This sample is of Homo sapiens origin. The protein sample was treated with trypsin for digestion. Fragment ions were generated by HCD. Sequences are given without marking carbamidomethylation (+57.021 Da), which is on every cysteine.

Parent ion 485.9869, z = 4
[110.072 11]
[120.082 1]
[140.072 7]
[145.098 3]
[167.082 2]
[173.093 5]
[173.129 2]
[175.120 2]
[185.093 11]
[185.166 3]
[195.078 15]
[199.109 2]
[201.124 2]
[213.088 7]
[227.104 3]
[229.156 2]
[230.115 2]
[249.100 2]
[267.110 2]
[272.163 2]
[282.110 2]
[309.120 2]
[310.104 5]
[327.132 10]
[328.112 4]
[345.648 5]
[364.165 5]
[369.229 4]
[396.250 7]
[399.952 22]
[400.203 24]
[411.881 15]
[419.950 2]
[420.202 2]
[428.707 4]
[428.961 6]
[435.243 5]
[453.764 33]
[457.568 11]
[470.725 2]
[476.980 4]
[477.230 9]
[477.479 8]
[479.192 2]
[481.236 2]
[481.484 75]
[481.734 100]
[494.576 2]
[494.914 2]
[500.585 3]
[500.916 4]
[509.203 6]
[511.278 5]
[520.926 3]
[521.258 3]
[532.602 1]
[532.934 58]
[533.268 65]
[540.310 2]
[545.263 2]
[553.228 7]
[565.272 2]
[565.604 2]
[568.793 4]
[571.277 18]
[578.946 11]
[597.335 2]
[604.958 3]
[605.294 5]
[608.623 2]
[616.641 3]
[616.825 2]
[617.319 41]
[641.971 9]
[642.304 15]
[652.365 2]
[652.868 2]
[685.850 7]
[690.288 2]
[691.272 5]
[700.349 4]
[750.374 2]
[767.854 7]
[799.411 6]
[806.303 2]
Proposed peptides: {"QTDPEHPDN(deam)DRFILSR": 0.99}
Calculated mass: 1939.9024 Da; Precursor mass error: +8.3 ppm; Cleavages seen: 11 of 15; From protein: Transketolase-like protein 2 (TKTL2, Q9H0I9); Order not fixed by the main ion series: R11-S15
What each peak is: 110.072 imm(H), 120.082 imm(F), 173.129 internal LS-CO, 175.120 y1, 199.109 internal PE-CO, 201.124 internal LS, 213.088 b2-NH3, 227.104 internal PE, 230.115 b2, 249.100 internal EH-H2O, 267.110 internal EH, 327.132 b3-H2O, 345.648 b6-H2O++, 364.165 internal PEH, 396.250 y6++, 399.952 y13++++, 400.203 y13++++ isotope, 411.881 y10+++, 428.707 y14++++, 428.961 y14++++ isotope, 453.764 y7++, 457.568 y11+++, 479.192 internal DPEH, 481.484 p-H2O++++, 481.734 p-NH3++++, 500.585 y12+++, 500.916 y12+++ isotope, 509.203 b9-H2O++, 511.278 y8++, 532.934 y13+++, 533.268 y13+++ isotope, 553.228 b5-H2O, 568.793 y9++, 571.277 y14+++, 604.958 y15+++, 605.294 y15+++ isotope, 617.319 y10++, 685.850 y11++, 690.288 b6-H2O, 691.272 b6-NH3, 750.374 y12++